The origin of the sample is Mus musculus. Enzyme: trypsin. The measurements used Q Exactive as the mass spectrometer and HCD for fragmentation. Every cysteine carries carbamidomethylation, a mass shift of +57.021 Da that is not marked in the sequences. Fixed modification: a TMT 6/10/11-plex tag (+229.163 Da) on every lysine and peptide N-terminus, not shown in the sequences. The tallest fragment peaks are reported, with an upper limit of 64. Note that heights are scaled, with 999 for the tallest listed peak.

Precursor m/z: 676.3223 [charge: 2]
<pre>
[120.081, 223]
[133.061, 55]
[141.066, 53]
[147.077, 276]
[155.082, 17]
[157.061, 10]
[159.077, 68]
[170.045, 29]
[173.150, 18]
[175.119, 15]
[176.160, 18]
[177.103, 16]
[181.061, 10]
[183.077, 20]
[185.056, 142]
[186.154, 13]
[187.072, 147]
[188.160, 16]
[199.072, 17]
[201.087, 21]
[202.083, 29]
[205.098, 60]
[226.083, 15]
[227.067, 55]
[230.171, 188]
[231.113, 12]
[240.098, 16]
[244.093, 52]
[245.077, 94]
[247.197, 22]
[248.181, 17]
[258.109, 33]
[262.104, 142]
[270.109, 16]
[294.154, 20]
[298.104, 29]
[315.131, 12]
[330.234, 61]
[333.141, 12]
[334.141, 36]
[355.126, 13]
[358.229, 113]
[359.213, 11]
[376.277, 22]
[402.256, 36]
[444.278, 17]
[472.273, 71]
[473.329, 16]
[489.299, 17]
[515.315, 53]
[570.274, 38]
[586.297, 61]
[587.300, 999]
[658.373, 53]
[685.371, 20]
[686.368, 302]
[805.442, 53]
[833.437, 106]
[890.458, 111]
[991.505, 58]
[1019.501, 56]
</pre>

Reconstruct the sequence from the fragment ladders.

At charge 2+, a precursor m/z of 676.3223 gives a neutral mass of 1350.630 Da.

The y-ion series, read from the C-terminus, with a start of 19.018 (water plus a proton):
y1 147.077: +128.059 = Q
y2 262.104: +115.027 = D
y3 333.141: +71.037 = A
Delta mass, final y ion to intact peptide (MH+): 1018.50 = a gap of unknown composition

b fragments, read from the N-terminus, starting with one proton (1.007):
b1 358.229: +357.222 = Q with the terminal +229.16
b2 472.273: +114.044 = N
b3 587.300: +115.027 = D
b4 686.368: +99.068 = V
b5 833.437: +147.069 = F
b6 890.458: +57.021 = G
b7 1019.501: +129.043 = E
The whole peptide (MH+ - H2O) lies 314.13 above the last b ion, matching a gap, perhaps Q + W

Calculated mass 1350.625 Da; matched peptide QNDVFGEADQ.

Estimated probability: 0.99
Marked peaks: y1 147.077; y2 262.104; y3 333.141; b1 358.229; b2 472.273; b3 587.300; b4 686.368; b5 833.437; b6 890.458; b7 1019.501; y2-H2O 244.093; y2-NH3 245.077; y3-H2O 315.131; b3-NH3 570.274; a1 330.234; a2 444.278; a4 658.373; a5 805.442; a7 991.505; GE-CO internal 159.077; FG-CO internal 177.103; EA-H2O internal 183.077; GE internal 187.072; EA internal 201.087; FG internal 205.098; GEA-H2O internal 240.098; GEA internal 258.109; FGE internal 334.141; immonium F 120.081; cleaved tag 230.171